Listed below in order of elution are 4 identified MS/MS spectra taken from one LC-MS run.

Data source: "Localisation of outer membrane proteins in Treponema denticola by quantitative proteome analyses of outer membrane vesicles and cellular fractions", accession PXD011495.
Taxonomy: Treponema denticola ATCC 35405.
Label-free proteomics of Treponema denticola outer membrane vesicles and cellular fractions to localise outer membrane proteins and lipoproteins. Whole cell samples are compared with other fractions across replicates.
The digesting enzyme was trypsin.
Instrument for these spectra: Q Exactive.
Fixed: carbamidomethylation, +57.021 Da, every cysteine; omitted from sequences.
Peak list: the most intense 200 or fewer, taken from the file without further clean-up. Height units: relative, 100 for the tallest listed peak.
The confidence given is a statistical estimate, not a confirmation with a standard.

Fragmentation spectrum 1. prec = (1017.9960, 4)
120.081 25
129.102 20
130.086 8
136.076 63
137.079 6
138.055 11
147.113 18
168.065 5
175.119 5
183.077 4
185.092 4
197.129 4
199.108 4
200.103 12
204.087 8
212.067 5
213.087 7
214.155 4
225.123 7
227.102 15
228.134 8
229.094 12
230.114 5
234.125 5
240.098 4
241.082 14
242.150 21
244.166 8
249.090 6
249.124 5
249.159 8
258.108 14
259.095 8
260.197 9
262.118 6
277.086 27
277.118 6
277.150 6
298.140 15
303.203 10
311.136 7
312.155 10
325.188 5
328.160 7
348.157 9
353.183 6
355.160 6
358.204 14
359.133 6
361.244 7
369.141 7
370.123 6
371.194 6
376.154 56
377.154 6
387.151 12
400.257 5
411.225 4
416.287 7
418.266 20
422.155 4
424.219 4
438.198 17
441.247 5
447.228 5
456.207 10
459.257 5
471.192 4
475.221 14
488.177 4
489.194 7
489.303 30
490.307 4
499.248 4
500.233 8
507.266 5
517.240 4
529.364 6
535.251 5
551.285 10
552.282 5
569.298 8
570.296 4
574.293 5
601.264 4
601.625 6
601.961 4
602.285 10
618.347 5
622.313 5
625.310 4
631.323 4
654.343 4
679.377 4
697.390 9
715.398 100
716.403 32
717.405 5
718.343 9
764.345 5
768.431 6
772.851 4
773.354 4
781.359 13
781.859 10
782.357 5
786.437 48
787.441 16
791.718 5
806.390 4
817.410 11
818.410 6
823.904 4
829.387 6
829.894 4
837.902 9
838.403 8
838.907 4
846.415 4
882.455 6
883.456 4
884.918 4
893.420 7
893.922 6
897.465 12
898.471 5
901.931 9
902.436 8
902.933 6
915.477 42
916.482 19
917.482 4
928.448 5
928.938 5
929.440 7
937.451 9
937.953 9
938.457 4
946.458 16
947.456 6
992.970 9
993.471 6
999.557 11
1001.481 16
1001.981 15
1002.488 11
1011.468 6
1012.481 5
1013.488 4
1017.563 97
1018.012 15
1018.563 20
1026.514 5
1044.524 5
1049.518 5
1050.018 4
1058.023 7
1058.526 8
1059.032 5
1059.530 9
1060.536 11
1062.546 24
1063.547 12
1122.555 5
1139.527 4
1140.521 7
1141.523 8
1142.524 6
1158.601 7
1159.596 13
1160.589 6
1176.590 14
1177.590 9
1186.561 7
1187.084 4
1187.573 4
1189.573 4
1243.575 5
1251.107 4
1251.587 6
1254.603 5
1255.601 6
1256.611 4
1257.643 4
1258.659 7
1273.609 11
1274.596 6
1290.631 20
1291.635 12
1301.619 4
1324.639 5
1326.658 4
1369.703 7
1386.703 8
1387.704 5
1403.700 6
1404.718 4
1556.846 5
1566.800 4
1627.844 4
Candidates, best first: {"M[Oxidation]EVVKDVEKDSNGNIQAQLQEEYLNNFEAPEAGTIK as its M+2 isotope": "almost certain"}
Assigned peaks: 147.113 y_1, 260.197 y_2, 361.244 y_3, 418.266 y_4, 489.303 y_5, 618.347 y_6, 715.398 y_7, 358.204 y_7^2+, 786.437 y_8, 915.477 y_9, 1062.546 y_10, 1176.590 y_11, 1290.631 y_12, 277.086 b_2, 376.154 b_3, 475.221 b_4, 718.343 b_6, 817.410 b_7, 946.458 b_8, 1189.573 b_10, 781.359 b_14^2+, 837.902 b_15^2+, 901.931 b_16^2+, 601.625 b_16^3+, 937.451 b_17^2+, 1001.481 b_18^2+, 1058.023 b_19^2+, 129.102 y_1-18, 130.086 y_1-17, 400.257 y_4-18, 697.390 y_7-18, 768.431 y_8-18, 897.465 y_9-18, 1273.609 y_12-17, 213.087 b_2-64, 312.155 b_3-64, 411.225 b_4-64, 654.343 b_6-64, 882.455 b_8-64, 928.448 b_8-18, 1326.658 b_12-64, 772.851 b_14-17^2+, 829.387 b_15-17^2+, 893.420 b_16-17^2+, 928.938 b_17-17^2+, 992.970 b_18-17^2+, 1049.518 b_19-17^2+, 249.090 a_2, 348.157 a_3, 447.228 a_4, 199.108 PE-28 internal, 200.103 QA internal, 214.155 IQ-28 internal, 227.102 PE internal, 228.134 NI internal, 229.094 NN internal, 230.114 AGT internal, 234.125 NF-28 internal, 240.098 QE-18 internal, 241.082 EE-18 internal, 242.150 IQ internal, 249.124 FE-28 internal, 258.108 QE internal, 259.095 EE internal, 262.118 NF internal, 277.118 FE internal, 298.140 EAP internal, 328.160 QAQ internal, 353.183 LQE-18 internal, 355.160 PEAG internal, 369.141 QEE-18 internal, 371.194 LQE internal, 387.151 QEE internal, 422.155 EEY internal, 441.247 IQAQ internal, 456.207 PEAGT internal, 499.248 QLQE internal, 500.233 LQEE internal, 120.081 Imm-F, 136.076 Imm-Y, 137.079 Imm-Y M+1, 377.154 b_3 M+1, 490.307 y_5 M+1, 601.961 b_16^3+ M+1, 716.403 y_7 M+1, 717.405 y_7 M+2, 773.354 b_14-17^2+ M+1, 781.859 b_14^2+ M+1, 782.357 b_14^2+ M+2, 787.441 y_8 M+1, 818.410 b_7 M+1, 829.894 b_15-17^2+ M+1, 838.403 b_15^2+ M+1, 838.907 b_15^2+ M+2, 883.456 b_8-64 M+1, 893.922 b_16-17^2+ M+1, 898.471 y_9-18 M+1, 902.436 b_16^2+ M+1, 902.933 b_16^2+ M+2, 916.482 y_9 M+1, 917.482 y_9 M+2, 929.440 b_17-17^2+ M+1, 937.953 b_17^2+ M+1, 938.457 b_17^2+ M+2, 947.456 b_8 M+1, 993.471 b_18-17^2+ M+1, 1001.981 b_18^2+ M+1, 1002.488 b_18^2+ M+2, 1050.018 b_19-17^2+ M+1, 1058.526 b_19^2+ M+1, 1059.032 b_19^2+ M+2, 1059.530 b_19^2+ M+3, 1063.547 y_10 M+1, 1177.590 y_11 M+1, 1291.635 y_12 M+1

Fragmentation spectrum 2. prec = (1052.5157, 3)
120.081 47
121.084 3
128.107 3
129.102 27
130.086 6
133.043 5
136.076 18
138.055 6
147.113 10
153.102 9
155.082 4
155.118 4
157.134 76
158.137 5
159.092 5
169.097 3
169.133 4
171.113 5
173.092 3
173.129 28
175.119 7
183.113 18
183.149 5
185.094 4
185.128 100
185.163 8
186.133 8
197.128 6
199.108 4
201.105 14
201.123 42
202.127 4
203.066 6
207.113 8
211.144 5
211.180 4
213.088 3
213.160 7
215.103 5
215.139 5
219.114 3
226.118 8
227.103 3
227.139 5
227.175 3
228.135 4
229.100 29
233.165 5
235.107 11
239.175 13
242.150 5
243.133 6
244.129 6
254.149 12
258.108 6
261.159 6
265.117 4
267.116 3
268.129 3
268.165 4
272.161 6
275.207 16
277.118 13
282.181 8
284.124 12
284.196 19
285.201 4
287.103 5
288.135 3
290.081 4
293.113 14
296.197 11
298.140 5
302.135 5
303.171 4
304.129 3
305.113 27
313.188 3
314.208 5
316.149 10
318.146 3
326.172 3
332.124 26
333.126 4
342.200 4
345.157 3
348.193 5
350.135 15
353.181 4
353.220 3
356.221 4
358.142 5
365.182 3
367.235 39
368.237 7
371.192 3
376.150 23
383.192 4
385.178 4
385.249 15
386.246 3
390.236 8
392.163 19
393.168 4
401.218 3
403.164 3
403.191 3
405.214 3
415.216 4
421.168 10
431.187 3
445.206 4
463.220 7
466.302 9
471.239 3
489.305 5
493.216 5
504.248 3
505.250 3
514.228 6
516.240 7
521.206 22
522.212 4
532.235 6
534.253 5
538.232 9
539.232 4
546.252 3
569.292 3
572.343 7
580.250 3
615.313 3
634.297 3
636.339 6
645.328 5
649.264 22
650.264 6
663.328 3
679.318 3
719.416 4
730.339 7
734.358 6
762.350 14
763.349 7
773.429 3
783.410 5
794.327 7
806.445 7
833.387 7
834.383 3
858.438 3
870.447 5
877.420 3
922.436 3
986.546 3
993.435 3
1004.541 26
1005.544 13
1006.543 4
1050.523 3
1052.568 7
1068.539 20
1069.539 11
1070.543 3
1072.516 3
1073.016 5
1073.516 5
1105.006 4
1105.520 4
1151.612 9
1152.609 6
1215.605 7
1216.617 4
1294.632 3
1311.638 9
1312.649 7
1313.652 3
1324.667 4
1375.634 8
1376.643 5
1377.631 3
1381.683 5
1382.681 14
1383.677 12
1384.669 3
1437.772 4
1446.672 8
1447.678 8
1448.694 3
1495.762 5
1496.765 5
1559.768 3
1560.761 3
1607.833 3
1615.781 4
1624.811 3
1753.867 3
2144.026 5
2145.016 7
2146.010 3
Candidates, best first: {"ALVTVDSFLPMYEQLACFPTSFM[Oxidation]VDKK as its M+2 isotope": "highly likely", "ALVTVDSFLPMYEQ[Deamidated]LACFPTSFM[Oxidation]VDKK as its M+1 isotope": "less likely"}
A deamidated peptide is hard to tell from a heavier isotope of the unmodified one.
Assigned peaks for the first candidate: 147.113 y_1, 275.207 y_2, 390.236 y_3, 489.305 y_4, 636.339 y_5, 783.410 y_6, 870.447 y_7, 1068.539 y_9, 1215.605 y_10, 1375.634 y_11, 1446.672 y_12, 1559.768 y_13, 185.128 b_2, 284.196 b_3, 385.249 b_4, 129.102 y_1-18, 130.086 y_1-17, 572.343 y_5-64, 806.445 y_7-64, 1004.541 y_9-64, 1050.523 y_9-18, 1151.612 y_10-64, 1311.638 y_11-64, 679.318 y_11-18^2+, 1382.681 y_12-64, 1495.762 y_13-64, 2144.026 y_18-64, 367.235 b_4-18, 466.302 b_5-18, 157.134 a_2, 284.124 VDS-18 internal, 296.197 LVT-18 internal, 298.140 TVD-18 internal, 302.135 VDS internal, 313.188 QLA internal, 314.208 LVT internal, 316.149 TVD internal, 332.124 DSF-18 internal, 345.157 LAC internal, 348.193 SFL internal, 350.135 DSF internal, 353.181 EQL-18 internal, 371.192 EQL internal, 392.163 PMY internal, 415.216 VTVD internal, 463.220 DSFL internal, 505.250 LPMY internal, 521.206 PMYE internal, 534.253 YEQL internal, 649.264 PMYEQ internal, 762.350 PMYEQL internal, 120.081 Imm-F, 133.043 Imm-C(cam), 136.076 Imm-Y, 121.084 Imm-F M+1, 158.137 a_2 M+1, 186.133 b_2 M+1, 285.201 b_3 M+1, 333.126 DSF-18 internal M+1, 368.237 b_4-18 M+1, 393.168 PMY internal M+1, 522.212 PMYE internal M+1, 650.264 PMYEQ internal M+1, 763.349 PMYEQL internal M+1, 1005.544 y_9-64 M+1, 1006.543 y_9-64 M+2, 1069.539 y_9 M+1, 1070.543 y_9 M+2, 1152.609 y_10-64 M+1, 1216.617 y_10 M+1, 1312.649 y_11-64 M+1, 1313.652 y_11-64 M+2, 1376.643 y_11 M+1, 1383.677 y_12-64 M+1, 1384.669 y_12-64 M+2, 1447.678 y_12 M+1, 1496.765 y_13-64 M+1, 1560.761 y_13 M+1, 2145.016 y_18-64 M+1, 2146.010 y_18-64 M+2

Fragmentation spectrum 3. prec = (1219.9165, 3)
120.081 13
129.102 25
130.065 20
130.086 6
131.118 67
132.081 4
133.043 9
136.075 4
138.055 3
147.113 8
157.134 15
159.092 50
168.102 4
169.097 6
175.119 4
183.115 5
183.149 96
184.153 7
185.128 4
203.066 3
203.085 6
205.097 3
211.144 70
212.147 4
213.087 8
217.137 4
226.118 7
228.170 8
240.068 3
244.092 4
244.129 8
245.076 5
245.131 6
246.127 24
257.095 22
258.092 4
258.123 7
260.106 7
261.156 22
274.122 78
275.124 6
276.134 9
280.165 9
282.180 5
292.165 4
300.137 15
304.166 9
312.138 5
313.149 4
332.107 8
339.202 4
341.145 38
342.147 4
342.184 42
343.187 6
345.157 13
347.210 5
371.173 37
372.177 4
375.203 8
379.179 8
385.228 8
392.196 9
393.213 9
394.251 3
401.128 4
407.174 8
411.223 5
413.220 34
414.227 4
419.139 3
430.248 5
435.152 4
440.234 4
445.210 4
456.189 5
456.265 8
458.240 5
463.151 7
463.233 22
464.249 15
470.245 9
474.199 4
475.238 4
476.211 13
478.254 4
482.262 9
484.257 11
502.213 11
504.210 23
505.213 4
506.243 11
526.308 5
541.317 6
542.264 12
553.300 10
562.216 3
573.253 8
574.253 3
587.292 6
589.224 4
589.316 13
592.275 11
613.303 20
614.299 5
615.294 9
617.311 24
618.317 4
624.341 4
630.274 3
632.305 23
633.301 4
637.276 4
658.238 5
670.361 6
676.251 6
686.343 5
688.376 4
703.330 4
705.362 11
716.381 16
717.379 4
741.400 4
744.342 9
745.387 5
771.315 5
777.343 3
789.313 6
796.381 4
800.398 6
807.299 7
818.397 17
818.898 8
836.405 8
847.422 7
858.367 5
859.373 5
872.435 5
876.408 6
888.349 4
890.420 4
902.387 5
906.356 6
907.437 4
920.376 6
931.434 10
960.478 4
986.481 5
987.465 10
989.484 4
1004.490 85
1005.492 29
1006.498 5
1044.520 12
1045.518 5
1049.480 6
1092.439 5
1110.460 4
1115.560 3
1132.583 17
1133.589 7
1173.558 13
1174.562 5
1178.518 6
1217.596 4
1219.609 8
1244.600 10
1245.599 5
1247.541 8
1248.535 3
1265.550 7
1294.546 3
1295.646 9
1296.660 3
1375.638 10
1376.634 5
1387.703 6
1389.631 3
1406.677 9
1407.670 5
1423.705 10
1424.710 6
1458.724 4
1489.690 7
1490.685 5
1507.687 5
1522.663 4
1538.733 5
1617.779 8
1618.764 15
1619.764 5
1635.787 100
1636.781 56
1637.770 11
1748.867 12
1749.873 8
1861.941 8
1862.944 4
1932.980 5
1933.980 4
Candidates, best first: {"LCPIMAGFVMSDESWALIPDQYKPAMLEAMNK as its M+1 isotope": "almost certain"}
Assigned peaks: 147.113 y_1, 261.156 y_2, 392.196 y_3, 463.233 y_4, 592.275 y_5, 705.362 y_6, 836.405 y_7, 907.437 y_8, 1004.490 y_9, 1132.583 y_10, 1295.646 y_11, 1423.705 y_12, 1538.733 y_13, 1635.787 y_14, 818.397 y_14^2+, 1748.867 y_15, 1861.941 y_16, 1932.980 y_17, 274.122 b_2, 371.173 b_3, 484.257 b_4, 615.294 b_5, 686.343 b_6, 890.420 b_8, 989.484 b_9, 1375.638 b_24^2+, 129.102 y_1-18, 130.086 y_1-17, 244.129 y_2-17, 986.481 y_9-18, 987.465 y_9-17, 1115.560 y_10-17, 1406.677 y_12-17, 1617.779 y_14-18, 1618.764 y_14-17, 246.127 a_2, 456.265 a_4, 260.106 MAG internal, 276.134 AGF internal, 300.137 PAM internal, 304.166 GFV internal, 332.107 SDE internal, 341.145 PDQ internal, 342.184 PIM internal, 345.157 SWA internal, 375.203 AGFV internal, 407.174 MAGF internal, 413.220 PIMA internal, 419.139 SDES internal, 445.210 AMLE internal, 458.240 SWAL internal, 463.151 MSDE internal, 470.245 PIMAG internal, 474.199 ESWA internal, 502.213 CPIM internal, 504.210 PDQY internal, 542.264 PAMLE internal, 613.303 PAMLEA internal, 617.311 PIMAGF internal, 632.305 PDQYK internal, 120.081 Imm-F, 133.043 Imm-C(cam), 136.075 Imm-Y, 159.092 Imm-W, 275.124 b_2 M+1, 342.147 PDQ internal M+1, 343.187 PIM internal M+1, 372.177 b_3 M+1, 414.227 PIMA internal M+1, 505.213 PDQY internal M+1, 618.317 PIMAGF internal M+1, 818.898 y_14^2+ M+1, 1005.492 y_9 M+1, 1006.498 y_9 M+2, 1133.589 y_10 M+1, 1296.660 y_11 M+1, 1407.670 y_12-17 M+1, 1424.710 y_12 M+1, 1619.764 y_14-17 M+1, 1636.781 y_14 M+1, 1749.873 y_15 M+1, 1862.944 y_16 M+1, 1933.980 y_17 M+1

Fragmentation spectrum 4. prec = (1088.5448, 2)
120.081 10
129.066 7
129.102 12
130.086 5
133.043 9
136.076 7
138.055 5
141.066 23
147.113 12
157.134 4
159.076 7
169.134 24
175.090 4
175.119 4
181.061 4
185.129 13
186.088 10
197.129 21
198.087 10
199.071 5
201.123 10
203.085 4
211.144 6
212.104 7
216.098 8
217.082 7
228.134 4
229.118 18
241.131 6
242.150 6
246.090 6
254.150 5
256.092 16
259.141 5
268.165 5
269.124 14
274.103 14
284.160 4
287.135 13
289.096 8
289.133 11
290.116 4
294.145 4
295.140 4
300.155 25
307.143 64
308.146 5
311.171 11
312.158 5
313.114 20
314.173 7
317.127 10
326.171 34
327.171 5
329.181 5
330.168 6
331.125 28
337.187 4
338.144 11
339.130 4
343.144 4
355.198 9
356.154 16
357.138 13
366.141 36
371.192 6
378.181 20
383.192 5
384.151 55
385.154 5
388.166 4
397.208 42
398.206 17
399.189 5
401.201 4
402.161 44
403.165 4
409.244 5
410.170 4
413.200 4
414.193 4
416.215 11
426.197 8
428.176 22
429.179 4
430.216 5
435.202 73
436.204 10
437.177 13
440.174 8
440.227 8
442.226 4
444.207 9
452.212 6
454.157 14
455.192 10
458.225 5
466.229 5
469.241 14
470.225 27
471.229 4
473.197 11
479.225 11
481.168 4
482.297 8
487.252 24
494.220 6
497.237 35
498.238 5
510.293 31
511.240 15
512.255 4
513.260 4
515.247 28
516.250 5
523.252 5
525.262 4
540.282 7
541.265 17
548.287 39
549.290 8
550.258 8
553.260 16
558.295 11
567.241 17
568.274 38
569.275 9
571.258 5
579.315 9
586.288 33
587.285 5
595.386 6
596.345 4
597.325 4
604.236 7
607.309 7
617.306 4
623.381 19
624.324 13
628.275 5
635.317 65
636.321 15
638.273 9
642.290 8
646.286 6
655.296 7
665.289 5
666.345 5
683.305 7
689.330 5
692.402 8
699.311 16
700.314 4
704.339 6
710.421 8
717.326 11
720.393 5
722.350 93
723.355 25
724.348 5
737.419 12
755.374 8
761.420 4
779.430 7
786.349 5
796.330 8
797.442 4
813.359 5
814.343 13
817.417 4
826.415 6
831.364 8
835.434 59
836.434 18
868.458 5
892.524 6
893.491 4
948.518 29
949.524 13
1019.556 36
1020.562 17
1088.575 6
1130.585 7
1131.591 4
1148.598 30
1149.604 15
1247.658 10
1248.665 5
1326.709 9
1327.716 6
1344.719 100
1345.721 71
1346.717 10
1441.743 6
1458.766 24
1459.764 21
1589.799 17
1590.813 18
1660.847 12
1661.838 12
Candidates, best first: {"AGGTDLAMNPVEALLSSLGACK as its M+1 isotope": "almost certain"}
Assigned peaks: 147.113 y_1, 307.143 y_2, 378.181 y_3, 435.202 y_4, 548.287 y_5, 635.317 y_6, 722.350 y_7, 835.434 y_8, 948.518 y_9, 1019.556 y_10, 1148.598 y_11, 1247.658 y_12, 1344.719 y_13, 1458.766 y_14, 1589.799 y_15, 1660.847 y_16, 129.066 b_2, 186.088 b_3, 287.135 b_4, 402.161 b_5, 515.247 b_6, 586.288 b_7, 717.326 b_8, 831.364 b_9, 129.102 y_1-18, 130.086 y_1-17, 289.133 y_2-18, 290.116 y_2-17, 617.306 y_6-18, 704.339 y_7-18, 817.417 y_8-18, 1130.585 y_11-18, 1326.709 y_13-18, 1441.743 y_14-17, 269.124 b_4-18, 384.151 b_5-18, 497.237 b_6-18, 568.274 b_7-18, 699.311 b_8-18, 813.359 b_9-18, 814.343 b_9-17, 259.141 a_4, 487.252 a_6, 689.330 a_8, 141.066 GT-18 internal, 157.134 LA-28 internal, 159.076 GT internal, 169.134 PV-28 internal, 175.090 AM-28 internal, 185.129 LA internal, 197.129 PV internal, 198.087 GGT-18 internal, 199.071 TD-18 internal, 201.123 LS internal, 203.085 AM internal, 212.104 NP internal, 216.098 GGT internal, 217.082 TD internal, 229.118 DL internal, 242.150 LGA internal, 246.090 MN internal, 256.092 GTD-18 internal, 274.103 GTD internal, 289.096 GAC internal, 300.155 DLA internal, 311.171 NPV internal, 312.158 TDL-18 internal, 314.173 EAL internal, 317.127 AMN internal, 326.171 PVE internal, 329.181 SLGA internal, 330.168 TDL internal, 331.125 GGTD internal, 343.144 MNP internal, 397.208 PVEA internal, 401.201 TDLA internal, 510.293 PVEAL internal, 623.381 PVEALL internal, 133.043 Imm-C(cam), 308.146 y_2 M+1, 385.154 b_5-18 M+1, 403.165 b_5 M+1, 436.204 y_4 M+1, 498.238 b_6-18 M+1, 516.250 b_6 M+1, 549.290 y_5 M+1, 569.275 b_7-18 M+1, 636.321 y_6 M+1, 700.314 b_8-18 M+1, 723.355 y_7 M+1, 836.434 y_8 M+1, 949.524 y_9 M+1, 1020.562 y_10 M+1, 1131.591 y_11-18 M+1, 1149.604 y_11 M+1, 1248.665 y_12 M+1, 1327.716 y_13-18 M+1, 1345.721 y_13 M+1, 1346.717 y_13 M+2, 1459.764 y_14 M+1, 1590.813 y_15 M+1, 1661.838 y_16 M+1